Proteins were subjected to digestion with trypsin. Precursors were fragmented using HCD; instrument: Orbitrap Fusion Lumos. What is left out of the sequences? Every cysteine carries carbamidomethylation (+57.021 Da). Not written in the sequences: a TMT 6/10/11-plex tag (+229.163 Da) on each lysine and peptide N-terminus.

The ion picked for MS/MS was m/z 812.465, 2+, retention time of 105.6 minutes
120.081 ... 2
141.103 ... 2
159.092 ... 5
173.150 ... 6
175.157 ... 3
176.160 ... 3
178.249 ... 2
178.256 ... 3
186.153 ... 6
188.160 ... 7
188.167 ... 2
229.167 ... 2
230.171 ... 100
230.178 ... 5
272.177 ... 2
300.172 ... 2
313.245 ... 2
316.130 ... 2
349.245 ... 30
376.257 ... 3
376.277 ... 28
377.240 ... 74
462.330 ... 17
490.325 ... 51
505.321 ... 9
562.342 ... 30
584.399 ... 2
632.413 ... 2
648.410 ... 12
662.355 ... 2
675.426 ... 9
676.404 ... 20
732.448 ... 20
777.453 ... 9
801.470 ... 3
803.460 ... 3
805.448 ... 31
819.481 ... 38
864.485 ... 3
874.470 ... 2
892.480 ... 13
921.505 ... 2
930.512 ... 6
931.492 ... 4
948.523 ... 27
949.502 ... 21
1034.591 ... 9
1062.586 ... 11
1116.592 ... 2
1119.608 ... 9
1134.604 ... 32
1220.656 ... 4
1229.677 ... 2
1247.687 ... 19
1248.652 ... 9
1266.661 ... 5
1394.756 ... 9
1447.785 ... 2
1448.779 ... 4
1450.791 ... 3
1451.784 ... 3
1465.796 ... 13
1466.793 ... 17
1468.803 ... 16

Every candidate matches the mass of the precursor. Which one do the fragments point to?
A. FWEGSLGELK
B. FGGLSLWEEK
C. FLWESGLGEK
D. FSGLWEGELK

Answer: C, FLWESGLGEK. b and y ions matched to peaks: 6 for A, 6 for B, 18 for C and 6 for D.

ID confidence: 0.99
Matched peaks:
120.081	imm. F
159.092	imm. W
230.171	intact tag
272.177	LW-CO internal
300.172	LW internal
316.130	WE internal
349.245	a1
376.277	y1
377.240	b1
462.330	a2
490.325	b2
505.321	y2
562.342	y3
648.410	a3
675.426	y4
676.404	b3
732.448	y5
777.453	a4
801.470	y6-H2O
803.460	precursor-H2O 2+
805.448	b4
819.481	y6
864.485	a5
874.470	b5-H2O
892.480	b5
921.505	a6
930.512	y7-H2O
931.492	b6-H2O
948.523	y7
949.502	b6
1034.591	a7
1062.586	b7
1116.592	y8-H2O
1119.608	b8
1134.604	y8
1220.656	a9
1229.677	y9-H2O
1247.687	y9
1248.652	b9